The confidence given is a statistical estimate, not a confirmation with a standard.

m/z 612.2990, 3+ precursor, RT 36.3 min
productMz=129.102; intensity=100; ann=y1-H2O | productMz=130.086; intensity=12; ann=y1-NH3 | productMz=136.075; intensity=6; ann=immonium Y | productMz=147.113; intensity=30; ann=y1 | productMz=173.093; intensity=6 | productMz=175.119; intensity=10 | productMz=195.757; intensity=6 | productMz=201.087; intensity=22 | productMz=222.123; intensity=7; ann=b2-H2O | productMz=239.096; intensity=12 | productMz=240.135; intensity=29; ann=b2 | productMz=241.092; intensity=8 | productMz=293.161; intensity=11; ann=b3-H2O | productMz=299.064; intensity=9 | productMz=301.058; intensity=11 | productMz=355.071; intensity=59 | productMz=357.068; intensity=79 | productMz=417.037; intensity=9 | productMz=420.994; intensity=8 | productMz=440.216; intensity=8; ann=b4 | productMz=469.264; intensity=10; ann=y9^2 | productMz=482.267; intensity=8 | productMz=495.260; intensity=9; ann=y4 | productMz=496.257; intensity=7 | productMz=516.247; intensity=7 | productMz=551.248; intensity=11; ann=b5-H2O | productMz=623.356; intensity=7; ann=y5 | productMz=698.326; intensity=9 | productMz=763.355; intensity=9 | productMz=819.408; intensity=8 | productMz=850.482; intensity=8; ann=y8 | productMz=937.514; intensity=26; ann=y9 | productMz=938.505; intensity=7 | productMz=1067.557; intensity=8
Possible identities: {"[Gln->pyro-Glu]-QKAEEEAESGGLKGYQK": "90%"}
Chemical formula: C78H123N21O30
Calculated mass: 1833.8745 Da
Error: +0.4 ppm
Matched intensity: 47%
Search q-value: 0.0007
From protein: Calnexin-like protein (LeCNX61.0, Q4W5U7)
Protein's organism: Solanum lycopersicum
Measured neutral mass: 1833.875 Da

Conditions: Sample origin: Solanum lycopersicum. Conditions of this sample: strain: Micro-Tom; material: stamens from 10 mm floral buds. Proteins were proteolysed with trypsin. The peptides were measured on Q Exactive.